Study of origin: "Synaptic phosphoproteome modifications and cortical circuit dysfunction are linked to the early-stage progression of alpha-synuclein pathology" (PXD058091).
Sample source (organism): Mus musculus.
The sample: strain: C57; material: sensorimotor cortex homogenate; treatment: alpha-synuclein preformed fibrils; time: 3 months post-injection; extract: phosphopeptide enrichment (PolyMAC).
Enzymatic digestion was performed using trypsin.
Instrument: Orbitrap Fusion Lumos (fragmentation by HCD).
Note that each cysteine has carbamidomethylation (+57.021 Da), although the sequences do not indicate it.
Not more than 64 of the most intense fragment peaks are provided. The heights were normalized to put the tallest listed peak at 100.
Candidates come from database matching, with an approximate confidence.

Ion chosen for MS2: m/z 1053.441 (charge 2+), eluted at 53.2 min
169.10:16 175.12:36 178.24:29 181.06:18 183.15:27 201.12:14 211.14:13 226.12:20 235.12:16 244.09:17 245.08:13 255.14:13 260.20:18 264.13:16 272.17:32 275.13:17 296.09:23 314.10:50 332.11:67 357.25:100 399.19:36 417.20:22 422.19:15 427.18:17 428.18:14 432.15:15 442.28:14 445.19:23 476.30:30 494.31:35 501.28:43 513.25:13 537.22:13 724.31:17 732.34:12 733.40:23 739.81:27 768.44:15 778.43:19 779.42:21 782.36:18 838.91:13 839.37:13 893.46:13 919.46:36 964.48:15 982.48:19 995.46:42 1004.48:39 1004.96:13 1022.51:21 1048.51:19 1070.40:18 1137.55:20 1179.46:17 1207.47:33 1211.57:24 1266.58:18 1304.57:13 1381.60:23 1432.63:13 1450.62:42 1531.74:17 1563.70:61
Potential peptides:
#1 ESDILS[Phospho]DEDEDFHHPLK: 99%
PTMs: phosphorylation on S6; Elemental formula: C87H129N22O37P; Theoretical neutral mass: 2104.8627 Da; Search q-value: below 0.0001; From protein: Rho guanine nucleotide exchange factor TIAM2 (Tiam2, Q6ZPF3); Location: 1585-1601; Taxon: Mus musculus
Ions assigned:
| m/z | ion |
|---|---|
| 260.20 | y2 |
| 314.10 | b3-18 |
| 332.11 | b3 |
| 357.25 | y3 |
| 417.20 | a4 |
| 422.19 | internal FHH |
| 427.18 | b4-18 |
| 445.19 | b4 |
| 476.30 | y4-18 |
| 494.31 | y4 |
| 537.22 | internal DFHH |
| 778.43 | y6 |
| 782.36 | y13-98^2 |
| 838.91 | y14-98^2 |
| 893.46 | y7 |
| 1022.51 | y8 |
| 1266.58 | y10 |
| 1381.60 | y11 |
| 1450.62 | y12-98 |
| 1563.70 | y13-98 |